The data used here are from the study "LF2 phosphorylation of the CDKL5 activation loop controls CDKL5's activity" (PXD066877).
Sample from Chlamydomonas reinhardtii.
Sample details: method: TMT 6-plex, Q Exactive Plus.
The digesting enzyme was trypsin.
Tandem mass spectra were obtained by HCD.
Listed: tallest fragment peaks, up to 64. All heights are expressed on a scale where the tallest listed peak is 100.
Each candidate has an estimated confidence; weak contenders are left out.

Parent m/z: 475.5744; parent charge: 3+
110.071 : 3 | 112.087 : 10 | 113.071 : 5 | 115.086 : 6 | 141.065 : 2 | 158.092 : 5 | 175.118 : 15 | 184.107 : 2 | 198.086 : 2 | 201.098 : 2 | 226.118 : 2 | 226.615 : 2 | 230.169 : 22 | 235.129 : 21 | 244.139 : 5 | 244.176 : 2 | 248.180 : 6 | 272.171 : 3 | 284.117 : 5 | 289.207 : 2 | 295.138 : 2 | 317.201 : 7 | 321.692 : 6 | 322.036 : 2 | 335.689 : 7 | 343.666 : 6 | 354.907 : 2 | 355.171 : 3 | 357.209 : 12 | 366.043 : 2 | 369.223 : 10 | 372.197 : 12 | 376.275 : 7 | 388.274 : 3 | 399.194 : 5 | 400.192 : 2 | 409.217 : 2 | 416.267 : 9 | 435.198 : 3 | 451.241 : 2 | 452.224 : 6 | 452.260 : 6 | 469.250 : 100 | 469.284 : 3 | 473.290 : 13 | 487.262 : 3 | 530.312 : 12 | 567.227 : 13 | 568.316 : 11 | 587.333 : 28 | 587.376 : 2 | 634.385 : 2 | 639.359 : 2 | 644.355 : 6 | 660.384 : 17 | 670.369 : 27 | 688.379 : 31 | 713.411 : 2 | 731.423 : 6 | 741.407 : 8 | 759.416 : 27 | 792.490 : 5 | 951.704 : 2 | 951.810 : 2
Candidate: (tmt)-SVGGGTAVPQS(ph)R - secure, 99%
Chemical formula: C53[13C]4H99N17[15N]O22P
Calculated mass: 1423.7023 Da
Error: -0.7 ppm
Matched intensity: 74%
Cleavages seen: 9 of 11
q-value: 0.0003
Taxon: Chlamydomonas reinhardtii
Observed mass: 1423.701 Da
Marked peaks: 112.087 imm. R-NH3, 158.092 y1-NH3, 175.118 y1, 226.118 PQ internal, 230.169 tag ion, 235.129 y4-H3PO4²⁺, 244.139 y2-H3PO4, 284.117 y4²⁺, 289.207 a1, 317.201 b1, 372.197 y3-H3PO4, 388.274 a2, 416.267 b2, 469.250 y4-H3PO4, 473.290 b3, 530.312 b4, 567.227 y4, 568.316 y5-H3PO4, 587.333 b5, 639.359 y6-H3PO4, 660.384 a6, 670.369 b6-H2O, 688.379 b6, 731.423 a7, 741.407 b7-H2O, 759.416 b7